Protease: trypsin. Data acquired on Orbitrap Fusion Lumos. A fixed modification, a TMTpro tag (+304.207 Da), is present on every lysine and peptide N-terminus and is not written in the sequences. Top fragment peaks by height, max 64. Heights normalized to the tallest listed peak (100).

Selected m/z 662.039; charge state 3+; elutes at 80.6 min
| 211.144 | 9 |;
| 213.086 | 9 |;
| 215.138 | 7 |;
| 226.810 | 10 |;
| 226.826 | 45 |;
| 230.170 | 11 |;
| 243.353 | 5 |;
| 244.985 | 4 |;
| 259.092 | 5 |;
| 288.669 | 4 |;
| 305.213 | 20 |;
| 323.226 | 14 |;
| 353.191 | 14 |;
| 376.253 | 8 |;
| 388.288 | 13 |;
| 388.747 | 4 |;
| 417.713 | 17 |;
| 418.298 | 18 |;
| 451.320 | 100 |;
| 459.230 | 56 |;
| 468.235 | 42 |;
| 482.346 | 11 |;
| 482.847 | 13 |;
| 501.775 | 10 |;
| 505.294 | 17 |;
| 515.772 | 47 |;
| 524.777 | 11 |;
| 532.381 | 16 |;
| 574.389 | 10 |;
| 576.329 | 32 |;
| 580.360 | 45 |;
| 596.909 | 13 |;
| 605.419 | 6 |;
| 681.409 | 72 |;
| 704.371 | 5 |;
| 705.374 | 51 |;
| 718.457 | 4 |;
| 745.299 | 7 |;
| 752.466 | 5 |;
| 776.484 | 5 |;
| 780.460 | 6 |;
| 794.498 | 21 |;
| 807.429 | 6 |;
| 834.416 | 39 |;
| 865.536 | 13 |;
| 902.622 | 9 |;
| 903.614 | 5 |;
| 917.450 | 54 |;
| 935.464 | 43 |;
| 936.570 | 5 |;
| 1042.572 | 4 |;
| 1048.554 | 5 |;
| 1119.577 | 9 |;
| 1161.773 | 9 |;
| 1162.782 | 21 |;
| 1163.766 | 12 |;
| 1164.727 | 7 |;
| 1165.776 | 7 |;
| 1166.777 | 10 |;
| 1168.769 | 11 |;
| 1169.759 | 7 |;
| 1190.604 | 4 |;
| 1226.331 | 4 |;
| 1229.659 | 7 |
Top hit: AEAEQ[Deamidated]TLAALTEK
Match confidence: firm
Modified residues: deamidation on Q5
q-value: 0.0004
Observed mass: 1983.095 Da
Stretches of unproven order: none
Peaks accounted for:
451.320 → y1
580.360 → y2
681.409 → y3
794.498 → y4
865.536 → y5
936.570 → y6
376.253 → b1
505.294 → b2
576.329 → b3
705.374 → b4
834.416 → b5
935.464 → b6
1048.554 → b7
1119.577 → b8
1190.604 → b9
776.484 → y4-H2O
388.747 → y4-H2O^2+
917.450 → b6-H2O
215.138 → int. TL
259.092 → int. EQ[Deamidated]
305.213 → tag ion